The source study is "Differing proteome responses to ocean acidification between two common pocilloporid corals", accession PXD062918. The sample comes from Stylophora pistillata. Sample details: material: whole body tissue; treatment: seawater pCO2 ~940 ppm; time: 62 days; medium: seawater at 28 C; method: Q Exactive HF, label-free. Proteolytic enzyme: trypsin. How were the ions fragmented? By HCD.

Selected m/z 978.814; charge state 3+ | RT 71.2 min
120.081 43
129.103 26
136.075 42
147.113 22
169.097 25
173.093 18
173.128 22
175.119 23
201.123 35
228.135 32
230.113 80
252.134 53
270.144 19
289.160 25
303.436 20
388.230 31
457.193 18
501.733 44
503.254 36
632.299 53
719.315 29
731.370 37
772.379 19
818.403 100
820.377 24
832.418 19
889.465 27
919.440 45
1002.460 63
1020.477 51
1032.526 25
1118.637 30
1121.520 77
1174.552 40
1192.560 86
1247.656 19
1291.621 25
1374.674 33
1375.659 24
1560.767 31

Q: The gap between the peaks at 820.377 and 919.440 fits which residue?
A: The gap amounts to 99.063; the matching residue is valine (V) at residue mass 99.068.

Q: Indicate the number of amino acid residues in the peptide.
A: Its length is 26 residues.

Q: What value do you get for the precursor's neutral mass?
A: 2933.420 Da, i.e. (m/z − 1.00728) × 3.

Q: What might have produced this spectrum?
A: LSPTEEYVLNLDPATVSTWSVEDVNR (confidence 0.99)

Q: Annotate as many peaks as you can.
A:
136.075,Y immonium
169.097,int PA
173.093,int AT
173.128,a2
175.119,y1
201.123,b2
228.135,int LN
252.134,y4(2+)
270.144,int PAT
289.160,y2
388.230,y3
457.193,int PTEE
503.254,y4
632.299,y5
731.370,y6
772.379,y14-17(2+)
818.403,y7
820.377,b7
919.440,b8
1032.526,b9
1174.552,y10-18
1192.560,y10
1291.621,y11
1374.674,b12
1375.659,y12-17
1560.767,y14

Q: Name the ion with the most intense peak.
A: It is y7 at m/z 818.403: the last 7 residues (SVEDVNR), charge 1+.

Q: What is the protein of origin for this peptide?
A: SAM domain-containing protein (AWC38_SpisGene13346, A0A2B4RZB1), residues 35 to 60.